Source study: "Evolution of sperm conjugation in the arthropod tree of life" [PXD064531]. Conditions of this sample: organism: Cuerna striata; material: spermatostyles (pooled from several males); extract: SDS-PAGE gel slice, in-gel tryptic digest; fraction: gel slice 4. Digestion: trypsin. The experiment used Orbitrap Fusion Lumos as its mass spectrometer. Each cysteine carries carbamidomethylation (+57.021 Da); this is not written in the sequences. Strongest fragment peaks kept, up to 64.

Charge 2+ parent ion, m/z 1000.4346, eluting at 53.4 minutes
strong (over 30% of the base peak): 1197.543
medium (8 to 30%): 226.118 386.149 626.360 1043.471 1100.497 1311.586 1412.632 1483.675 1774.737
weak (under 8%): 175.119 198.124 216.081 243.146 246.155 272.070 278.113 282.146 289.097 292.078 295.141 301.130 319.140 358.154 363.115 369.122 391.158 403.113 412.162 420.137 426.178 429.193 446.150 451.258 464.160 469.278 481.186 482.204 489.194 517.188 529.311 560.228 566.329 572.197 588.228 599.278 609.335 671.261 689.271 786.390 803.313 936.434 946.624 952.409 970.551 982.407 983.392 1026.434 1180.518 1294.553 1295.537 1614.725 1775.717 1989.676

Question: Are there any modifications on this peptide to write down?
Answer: None to report.

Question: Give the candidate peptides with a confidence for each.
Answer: PQCMATNPGPCCPPSVAR
Confidence: secure

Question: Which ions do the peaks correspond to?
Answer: 175.119: y1, 198.124: a2, 226.118: b2, 246.155: y2, 282.146: internal-PPS, 289.097: internal-QC, 292.078: internal-CM, 358.154: a3, 363.115: internal-CMA, 369.122: b3-NH3, 386.149: b3, 412.162: internal-PGPC, 420.137: internal-QCM, 464.160: internal-CMAT, 489.194: a4, 517.188: b4, 529.311: y5, 560.228: a5, 572.197: internal-PGPCC, 588.228: b5, 599.278: y11²⁺, 609.335: y6-NH3, 626.360: y6, 671.261: b6-H2O, 689.271: b6, 786.390: y7, 803.313: b7, 1026.434: y9-NH3, 1043.471: y9, 1100.497: y10, 1180.518: y11-NH3, 1197.543: y11, 1294.553: y12-NH3, 1311.586: y12, 1412.632: y13, 1483.675: y14, 1614.725: y15, 1774.737: y16

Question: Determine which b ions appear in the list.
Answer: b2, b3, b4, b5, b6 and b7.